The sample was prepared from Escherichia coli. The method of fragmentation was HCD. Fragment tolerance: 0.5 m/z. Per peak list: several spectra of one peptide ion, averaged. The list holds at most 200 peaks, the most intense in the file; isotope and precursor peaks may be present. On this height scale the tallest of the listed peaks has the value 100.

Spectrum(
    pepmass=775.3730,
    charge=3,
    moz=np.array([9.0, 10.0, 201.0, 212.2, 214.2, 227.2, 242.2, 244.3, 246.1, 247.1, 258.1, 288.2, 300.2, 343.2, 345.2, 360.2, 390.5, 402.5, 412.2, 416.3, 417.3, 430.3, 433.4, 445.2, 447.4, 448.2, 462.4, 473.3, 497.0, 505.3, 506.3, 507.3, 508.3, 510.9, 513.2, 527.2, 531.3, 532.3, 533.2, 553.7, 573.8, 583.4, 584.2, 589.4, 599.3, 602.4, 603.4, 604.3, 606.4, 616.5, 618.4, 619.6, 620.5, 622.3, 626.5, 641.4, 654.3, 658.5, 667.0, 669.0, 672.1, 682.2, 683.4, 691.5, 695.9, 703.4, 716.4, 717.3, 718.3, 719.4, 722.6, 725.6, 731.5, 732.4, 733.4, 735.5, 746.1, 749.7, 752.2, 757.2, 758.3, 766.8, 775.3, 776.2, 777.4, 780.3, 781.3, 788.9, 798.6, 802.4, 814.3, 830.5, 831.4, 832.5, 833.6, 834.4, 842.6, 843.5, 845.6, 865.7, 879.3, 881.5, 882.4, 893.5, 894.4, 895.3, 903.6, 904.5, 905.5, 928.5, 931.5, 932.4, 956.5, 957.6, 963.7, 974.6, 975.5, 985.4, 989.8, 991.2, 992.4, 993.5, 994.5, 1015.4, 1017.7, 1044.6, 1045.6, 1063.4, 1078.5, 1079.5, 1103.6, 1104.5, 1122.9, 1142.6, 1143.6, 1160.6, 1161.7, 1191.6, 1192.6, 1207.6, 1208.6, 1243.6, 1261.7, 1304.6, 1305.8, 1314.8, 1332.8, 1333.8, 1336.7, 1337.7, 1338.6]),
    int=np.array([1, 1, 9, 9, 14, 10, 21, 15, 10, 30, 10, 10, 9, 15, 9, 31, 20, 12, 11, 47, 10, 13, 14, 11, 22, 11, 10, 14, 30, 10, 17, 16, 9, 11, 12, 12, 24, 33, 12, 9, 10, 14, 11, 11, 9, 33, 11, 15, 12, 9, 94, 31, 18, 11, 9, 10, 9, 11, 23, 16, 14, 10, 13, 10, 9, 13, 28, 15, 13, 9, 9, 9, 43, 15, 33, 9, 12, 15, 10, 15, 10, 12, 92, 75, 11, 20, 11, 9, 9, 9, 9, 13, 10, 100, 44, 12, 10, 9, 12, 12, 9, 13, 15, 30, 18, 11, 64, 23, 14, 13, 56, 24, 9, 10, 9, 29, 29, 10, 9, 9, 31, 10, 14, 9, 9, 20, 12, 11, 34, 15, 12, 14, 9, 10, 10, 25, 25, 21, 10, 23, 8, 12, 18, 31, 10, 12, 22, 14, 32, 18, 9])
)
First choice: IQM[Oxidation]AC[Carbamidomethyl]C[Carbamidomethyl]LVATGEAATISDGLAR (confidence 0.99)
PTMs: oxidation on M3, carbamidomethylation on C5 and carbamidomethylation on C6
Elemental formula: C94H162N28O34S3
Explained intensity: 32%
Cleavages seen: 14 of 21
Taxon: Escherichia coli
Residues the ladder does not order: I1-Q2, M3-C6, G19-R22
Fragment ions: b2 (242.2), y4 (416.3), y4 iso1 (417.3), y5 (531.3), b11-18^2+ (602.4), y6 (618.4), y6 iso1 (619.6), y14^2+ or b12-18^2+ (667.0), y15^2+ (716.4), y7 (731.5), y7 iso1 (732.4), b6 (780.3), b6 iso1 (781.3), y8 (832.5), y8 iso1 (833.6), b7 (893.5), b7 iso1 (894.4), y9 (903.6), y9 iso1 (904.5), y10-17 (957.6), y10 (974.6), b8 (992.4), b8 iso1 (993.5), b9 (1063.4), y11 (1103.6), y12 (1160.6), y13 (1261.7), y14 (1332.8), y14 iso1 (1333.8)